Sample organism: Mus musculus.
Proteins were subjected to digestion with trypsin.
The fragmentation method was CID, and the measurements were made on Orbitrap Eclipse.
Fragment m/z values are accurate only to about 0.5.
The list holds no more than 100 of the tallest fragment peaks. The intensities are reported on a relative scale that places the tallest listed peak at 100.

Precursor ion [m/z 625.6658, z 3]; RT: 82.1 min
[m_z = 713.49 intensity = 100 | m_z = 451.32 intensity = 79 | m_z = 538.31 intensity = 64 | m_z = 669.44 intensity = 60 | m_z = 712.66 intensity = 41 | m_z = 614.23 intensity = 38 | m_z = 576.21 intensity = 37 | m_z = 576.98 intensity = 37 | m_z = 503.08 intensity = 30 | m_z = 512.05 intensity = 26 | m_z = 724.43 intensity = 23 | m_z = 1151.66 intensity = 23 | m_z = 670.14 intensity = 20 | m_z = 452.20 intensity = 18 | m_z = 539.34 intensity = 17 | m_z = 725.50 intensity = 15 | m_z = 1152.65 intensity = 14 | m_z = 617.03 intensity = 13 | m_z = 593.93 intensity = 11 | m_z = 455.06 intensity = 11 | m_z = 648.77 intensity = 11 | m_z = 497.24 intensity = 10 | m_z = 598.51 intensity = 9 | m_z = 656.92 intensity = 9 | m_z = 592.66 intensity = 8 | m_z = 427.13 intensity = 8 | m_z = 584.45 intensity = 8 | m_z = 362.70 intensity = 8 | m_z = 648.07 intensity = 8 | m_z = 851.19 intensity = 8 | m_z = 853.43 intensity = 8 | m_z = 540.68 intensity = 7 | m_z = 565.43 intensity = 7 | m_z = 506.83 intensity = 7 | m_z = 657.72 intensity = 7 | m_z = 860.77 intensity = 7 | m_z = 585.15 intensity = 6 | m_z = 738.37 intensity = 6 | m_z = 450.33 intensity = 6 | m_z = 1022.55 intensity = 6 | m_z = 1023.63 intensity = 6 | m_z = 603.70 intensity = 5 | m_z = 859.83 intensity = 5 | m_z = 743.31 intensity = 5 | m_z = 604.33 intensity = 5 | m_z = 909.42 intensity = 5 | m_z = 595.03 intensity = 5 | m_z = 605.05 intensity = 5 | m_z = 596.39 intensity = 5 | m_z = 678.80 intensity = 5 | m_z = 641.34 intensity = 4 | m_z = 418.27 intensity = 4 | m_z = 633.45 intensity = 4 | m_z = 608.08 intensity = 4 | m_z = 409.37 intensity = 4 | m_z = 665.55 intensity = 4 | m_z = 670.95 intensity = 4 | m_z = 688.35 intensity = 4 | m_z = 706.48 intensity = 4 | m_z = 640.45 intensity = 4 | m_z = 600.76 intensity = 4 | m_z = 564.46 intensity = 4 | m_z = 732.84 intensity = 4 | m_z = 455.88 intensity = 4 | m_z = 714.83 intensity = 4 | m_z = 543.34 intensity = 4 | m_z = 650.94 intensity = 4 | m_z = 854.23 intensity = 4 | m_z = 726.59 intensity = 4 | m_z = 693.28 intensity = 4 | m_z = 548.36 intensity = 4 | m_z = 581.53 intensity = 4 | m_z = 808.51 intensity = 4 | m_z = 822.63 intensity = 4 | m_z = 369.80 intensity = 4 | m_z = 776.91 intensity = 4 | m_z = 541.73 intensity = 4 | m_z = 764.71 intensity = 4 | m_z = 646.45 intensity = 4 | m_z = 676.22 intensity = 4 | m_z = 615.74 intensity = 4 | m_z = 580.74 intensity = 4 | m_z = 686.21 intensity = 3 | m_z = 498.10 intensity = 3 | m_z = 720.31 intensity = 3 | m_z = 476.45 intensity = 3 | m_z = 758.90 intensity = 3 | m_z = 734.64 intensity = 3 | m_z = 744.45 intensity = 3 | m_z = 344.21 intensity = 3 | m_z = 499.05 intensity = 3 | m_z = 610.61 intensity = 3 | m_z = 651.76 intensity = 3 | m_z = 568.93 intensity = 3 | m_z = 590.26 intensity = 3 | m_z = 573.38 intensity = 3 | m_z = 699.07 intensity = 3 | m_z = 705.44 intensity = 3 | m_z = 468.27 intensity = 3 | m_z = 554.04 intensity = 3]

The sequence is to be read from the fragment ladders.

The precursor's neutral mass is 1873.976 Da, given m/z 625.6658 and charge 3+.

y series read C-terminus first; origin at water plus a proton (19.018):
y1 451.32: +432.30 = K(+304.21)
y2 538.31: +86.99 = S
y3 724.43: +186.12 = W
y4 853.43: +129.00 = E
From the final y ion to the whole peptide (MH+): 1021.55 = a gap, left open

Series: b; read from: N-terminus; start: a proton (1.007):
b? 808.51: +807.50 = a gap consistent with A + K(+304.21), after taking off the terminal +304.21
b? 909.42: +100.91 = T
b? 1022.55: +113.13 = L/I
b? 1151.66: +129.11 = E
Whole peptide (MH+, less water) minus the last b ion: 705.31 = a gap, left open

What the steps support is (807.50 Da)TLEWSK(+304.21); they leave the rest open. Mass does not tell L from I, so L stands for either.

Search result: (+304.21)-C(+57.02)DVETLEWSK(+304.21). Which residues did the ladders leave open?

(+304.21)-C(+57.02)DVE accounts for the 807.50 gap (calc. 807.376).
The peptide's calculated mass is 1873.974 Da.

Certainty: very strong
Matched peaks:
451.32: y1+
452.20: y1+ isotope
455.06: b5++
503.08: b6-H2O++
512.05: b6++
538.31: y2+
539.34: y2+ isotope
576.21: b7++
648.77: y8++
669.44: b8++
712.66: b9++
724.43: y3+
808.51: b4+
853.43: y4+
854.23: y4+ isotope
909.42: b5+
1022.55: b6+
1151.66: b7+
1152.65: b7+ isotope